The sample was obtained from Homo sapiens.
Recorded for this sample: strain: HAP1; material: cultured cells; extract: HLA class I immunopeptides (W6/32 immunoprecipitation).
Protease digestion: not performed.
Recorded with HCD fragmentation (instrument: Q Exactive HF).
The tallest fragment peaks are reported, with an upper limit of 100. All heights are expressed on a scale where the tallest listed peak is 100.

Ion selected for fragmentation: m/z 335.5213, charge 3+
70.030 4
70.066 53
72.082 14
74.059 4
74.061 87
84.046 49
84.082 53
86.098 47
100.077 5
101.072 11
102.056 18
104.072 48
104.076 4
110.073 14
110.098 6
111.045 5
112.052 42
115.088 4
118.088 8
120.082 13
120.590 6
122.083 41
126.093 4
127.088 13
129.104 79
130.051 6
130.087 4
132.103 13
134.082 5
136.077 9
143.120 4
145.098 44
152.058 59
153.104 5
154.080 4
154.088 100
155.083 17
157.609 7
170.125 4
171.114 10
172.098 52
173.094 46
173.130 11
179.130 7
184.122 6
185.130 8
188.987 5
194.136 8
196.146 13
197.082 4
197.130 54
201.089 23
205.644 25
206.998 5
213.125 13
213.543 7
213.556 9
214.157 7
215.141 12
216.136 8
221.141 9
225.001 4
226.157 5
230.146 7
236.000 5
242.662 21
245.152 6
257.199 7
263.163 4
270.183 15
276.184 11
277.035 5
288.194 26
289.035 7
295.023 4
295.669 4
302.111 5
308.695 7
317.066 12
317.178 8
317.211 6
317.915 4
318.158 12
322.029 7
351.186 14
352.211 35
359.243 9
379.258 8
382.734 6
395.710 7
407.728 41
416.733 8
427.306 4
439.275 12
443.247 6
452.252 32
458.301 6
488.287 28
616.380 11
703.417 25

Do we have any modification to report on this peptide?
No.

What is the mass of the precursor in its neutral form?
Multiplying (m/z − 1.00728) by 3 gives a neutral mass of 1003.542 Da.

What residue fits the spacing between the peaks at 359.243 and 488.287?
gap=129.044; residue=glutamate (E); residue mass=129.043

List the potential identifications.
TAESKERAL
Confidence: very strong
Next best: none

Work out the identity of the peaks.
{"132.103": "y1", "359.243": "y3", "488.287": "y4", "616.380": "y5", "308.695": "y5²⁺", "703.417": "y6", "352.211": "y6²⁺", "416.733": "y7²⁺", "452.252": "y8²⁺", "173.094": "b2", "185.130": "y2-H2O", "407.728": "y7-H2O²⁺", "443.247": "y8-H2O²⁺", "155.083": "b2-H2O", "74.059": "a1", "145.098": "a2", "74.061": "immonium T", "84.046": "immonium E-H2O", "84.082": "immonium K-NH3", "86.098": "immonium L/I", "102.056": "immonium E"}

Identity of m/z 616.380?
The peak at m/z 616.380 comes from y5, that is, the last 5 residues (KERAL), charge 1+.

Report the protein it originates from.
Transforming acidic coiled-coil-containing protein 3 (TACC3, Q9Y6A5), residues 483 to 491.

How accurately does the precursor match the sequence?
The deviation from the calculated m/z of 335.5172 is +12.2 ppm.

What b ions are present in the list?
b2.